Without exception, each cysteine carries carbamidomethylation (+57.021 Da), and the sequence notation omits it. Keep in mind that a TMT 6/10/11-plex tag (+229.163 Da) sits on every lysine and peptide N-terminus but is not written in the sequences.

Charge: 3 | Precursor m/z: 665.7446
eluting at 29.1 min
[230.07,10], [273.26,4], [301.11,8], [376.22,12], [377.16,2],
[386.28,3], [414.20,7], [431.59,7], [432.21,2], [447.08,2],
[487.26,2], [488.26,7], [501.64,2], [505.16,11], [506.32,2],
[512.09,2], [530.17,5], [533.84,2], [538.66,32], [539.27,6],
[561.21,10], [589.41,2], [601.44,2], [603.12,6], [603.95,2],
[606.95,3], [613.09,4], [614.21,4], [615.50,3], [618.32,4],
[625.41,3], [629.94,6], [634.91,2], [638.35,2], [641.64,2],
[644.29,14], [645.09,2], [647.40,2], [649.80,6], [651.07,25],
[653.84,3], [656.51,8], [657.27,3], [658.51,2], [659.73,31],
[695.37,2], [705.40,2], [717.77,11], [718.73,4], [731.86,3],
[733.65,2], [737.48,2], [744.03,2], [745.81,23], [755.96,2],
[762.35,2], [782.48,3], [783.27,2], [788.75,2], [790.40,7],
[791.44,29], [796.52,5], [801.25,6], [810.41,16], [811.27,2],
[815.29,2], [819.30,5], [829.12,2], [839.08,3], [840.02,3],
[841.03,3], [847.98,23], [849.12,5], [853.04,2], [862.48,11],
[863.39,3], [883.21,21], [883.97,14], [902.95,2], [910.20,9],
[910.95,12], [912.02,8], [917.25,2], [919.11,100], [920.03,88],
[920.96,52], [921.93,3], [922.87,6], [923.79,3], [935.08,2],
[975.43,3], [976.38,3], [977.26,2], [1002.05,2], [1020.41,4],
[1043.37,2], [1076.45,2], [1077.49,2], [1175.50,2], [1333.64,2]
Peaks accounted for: y5^2 (538.66), prec-18^3 (659.73), y9^2 (791.44), b9^2 (745.81), y10^2 (847.98), b10^2 (810.41), b4-18 (644.29), y1 (376.22), y3 (862.48), y2 (505.16), y8^2 (717.77), b3 (561.21), b1 (301.11), b5 (790.40), b2 (414.20), b7 (1020.41), y3 13C (863.39), a2 (386.28), y7 (1333.64), y1 13C (377.16), y2 13C (506.32)
Candidates:
* AIFTQETIKEK (prob. 99%)
Chemical formula: C83[13C]12H158N17[15N]3O25
Precursor error: +5.0 ppm
Explained intensity: 32%
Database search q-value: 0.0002
Measured neutral mass: 1994.212 Da

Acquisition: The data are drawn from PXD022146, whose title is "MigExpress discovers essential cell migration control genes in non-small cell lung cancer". The sample was sourced from Homo sapiens. Sample conditions: material: cultured cells (cell lysate); medium: RPMI with 10% FBS. Digestion enzyme: trypsin. Fragmentation was carried out by CID, with Orbitrap Fusion Lumos as the instrument. The fragment scans are low resolution (about ±0.5 m/z).